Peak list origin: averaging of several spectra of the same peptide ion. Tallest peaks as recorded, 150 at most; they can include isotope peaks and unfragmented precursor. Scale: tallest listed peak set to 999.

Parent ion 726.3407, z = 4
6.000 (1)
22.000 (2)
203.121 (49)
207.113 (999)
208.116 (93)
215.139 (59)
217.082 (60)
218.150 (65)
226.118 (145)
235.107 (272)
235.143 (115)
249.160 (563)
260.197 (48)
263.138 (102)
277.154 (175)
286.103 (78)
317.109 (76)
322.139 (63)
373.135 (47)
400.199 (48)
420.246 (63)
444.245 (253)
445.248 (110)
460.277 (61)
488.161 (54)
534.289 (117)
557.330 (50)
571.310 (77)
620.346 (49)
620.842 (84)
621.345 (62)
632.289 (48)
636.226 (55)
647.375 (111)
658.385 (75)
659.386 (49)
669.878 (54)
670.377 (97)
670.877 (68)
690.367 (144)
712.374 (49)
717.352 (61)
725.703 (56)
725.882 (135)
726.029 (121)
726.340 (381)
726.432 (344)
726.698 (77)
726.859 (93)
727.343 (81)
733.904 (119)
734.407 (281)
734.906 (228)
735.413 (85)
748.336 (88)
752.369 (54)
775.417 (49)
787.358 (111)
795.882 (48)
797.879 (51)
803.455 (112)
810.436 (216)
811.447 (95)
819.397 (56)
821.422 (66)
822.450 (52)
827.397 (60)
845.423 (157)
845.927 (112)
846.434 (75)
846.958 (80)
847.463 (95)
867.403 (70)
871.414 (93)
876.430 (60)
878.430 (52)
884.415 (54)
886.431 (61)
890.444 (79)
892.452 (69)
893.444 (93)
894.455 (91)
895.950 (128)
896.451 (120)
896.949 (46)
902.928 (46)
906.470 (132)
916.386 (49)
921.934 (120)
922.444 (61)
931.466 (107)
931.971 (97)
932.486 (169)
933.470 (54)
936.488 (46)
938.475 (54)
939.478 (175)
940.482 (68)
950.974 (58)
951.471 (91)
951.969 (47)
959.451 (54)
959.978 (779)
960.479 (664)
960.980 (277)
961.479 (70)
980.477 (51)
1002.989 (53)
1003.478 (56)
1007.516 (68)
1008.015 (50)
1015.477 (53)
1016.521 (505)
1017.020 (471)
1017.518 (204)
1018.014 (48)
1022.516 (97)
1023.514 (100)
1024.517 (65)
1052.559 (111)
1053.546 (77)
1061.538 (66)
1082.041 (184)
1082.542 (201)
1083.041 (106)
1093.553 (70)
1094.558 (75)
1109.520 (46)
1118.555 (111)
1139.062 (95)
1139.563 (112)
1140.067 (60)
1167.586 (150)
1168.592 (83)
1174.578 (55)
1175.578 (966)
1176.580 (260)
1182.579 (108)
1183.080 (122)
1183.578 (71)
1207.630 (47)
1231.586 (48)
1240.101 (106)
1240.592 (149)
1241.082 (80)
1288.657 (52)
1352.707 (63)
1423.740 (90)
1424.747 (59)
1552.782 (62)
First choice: AYSTDSNMLGATHEAK(+58.01)DLEYLNSSVK, 0.90
Formula: C123H192N32O47S
Backbone bonds with an ion: 10 of 25
From protein: Argininosuccinate synthase (argG, P0A6E4)
Position in protein: 190-215
Assigned peaks: a2 = 207.113, a2 isotope = 208.116, b2 = 235.107, int. DSN = 317.109, b3 = 322.139, y4 = 420.246, y5 = 534.289, y6 = 647.375, precursor^4+ = 726.340, y7 = 810.436, y7 isotope = 811.447, y22^3+ = 827.397, y8 = 939.478, y8 isotope = 940.482, y17-H2O^2+ = 951.471, y17-H2O^2+ isotope = 951.969, y9 = 1052.559, y9 isotope = 1053.546, y10 = 1167.586, y10 isotope = 1168.592, y22-H2O^2+ = 1231.586

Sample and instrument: Sampled organism(s): Escherichia coli. How were the ions fragmented? By HCD.